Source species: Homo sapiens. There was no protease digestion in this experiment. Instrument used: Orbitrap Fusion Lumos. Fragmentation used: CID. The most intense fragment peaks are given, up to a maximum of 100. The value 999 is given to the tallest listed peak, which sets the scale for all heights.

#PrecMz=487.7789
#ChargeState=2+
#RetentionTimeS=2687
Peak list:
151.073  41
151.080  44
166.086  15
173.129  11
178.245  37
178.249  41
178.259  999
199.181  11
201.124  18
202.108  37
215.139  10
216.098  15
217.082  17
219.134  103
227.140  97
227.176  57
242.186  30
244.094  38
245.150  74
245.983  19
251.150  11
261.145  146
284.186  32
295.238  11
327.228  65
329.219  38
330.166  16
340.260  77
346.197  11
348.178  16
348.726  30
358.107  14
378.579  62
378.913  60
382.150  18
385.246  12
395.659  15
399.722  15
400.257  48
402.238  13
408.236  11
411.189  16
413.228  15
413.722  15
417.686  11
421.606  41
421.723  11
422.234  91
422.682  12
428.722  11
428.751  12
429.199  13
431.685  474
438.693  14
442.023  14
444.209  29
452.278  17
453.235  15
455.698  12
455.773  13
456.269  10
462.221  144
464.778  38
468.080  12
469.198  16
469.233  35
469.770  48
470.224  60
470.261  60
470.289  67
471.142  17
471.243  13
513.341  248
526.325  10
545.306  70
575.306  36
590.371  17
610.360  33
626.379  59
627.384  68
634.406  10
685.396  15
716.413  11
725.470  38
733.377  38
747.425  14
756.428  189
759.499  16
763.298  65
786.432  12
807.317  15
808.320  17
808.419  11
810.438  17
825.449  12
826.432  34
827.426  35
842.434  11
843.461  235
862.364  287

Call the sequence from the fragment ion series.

Precursor (2+) at m/z 487.7789: neutral mass 973.543 Da.

Starting from water plus a proton (19.018), the y series reads from the C-terminus:
y2 219.134: +200.116 = tentatively L/I + S, or T + V, order unknown
y3 348.178: +129.044 = E
y4 462.221: +114.043 = N
y5 575.306: +113.085 = L/I
y7 733.377: +158.071 = tentatively A + S, or G + T, order unknown
Difference between MH+ and the last y ion: 241.17 = tentatively K + L/I, order unknown

b series, reading in from the N-terminus, initial value a proton (1.007):
b2 242.186: +241.179 = tentatively K + L/I, order unknown
b3 329.219: +87.033 = S
b4 400.257: +71.038 = A
b5 513.341: +113.084 = L/I
b6 627.384: +114.043 = N
b7 756.428: +129.044 = E
b8 843.461: +87.033 = S
Gap from the last b ion to MH+ - H2O: 113.08 = L/I

From these steps alone: <gap 241.179>SALNESL. Any L could be I.

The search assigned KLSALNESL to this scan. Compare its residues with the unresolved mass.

KL accounts for the 241.179 gap (calc. 241.179).
Its calculated mass is 973.544 Da, and the precursor gives 973.543.

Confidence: firm
Identified fragments:
y2: 219.134
y3: 348.178
y4: 462.221
y5: 575.306
y7: 733.377
b2: 242.186
b3: 329.219
b4: 400.257
b5: 513.341
b6: 627.384
b7: 756.428
b8: 843.461
b8(2+): 422.234
y2-18: 201.124
y3-18: 330.166
y4-18: 444.209
b6-17: 610.360
b8-18: 825.449
b8-17: 826.432
b8-18(2+): 413.228
b8-17(2+): 413.722
int(LSAL): 385.246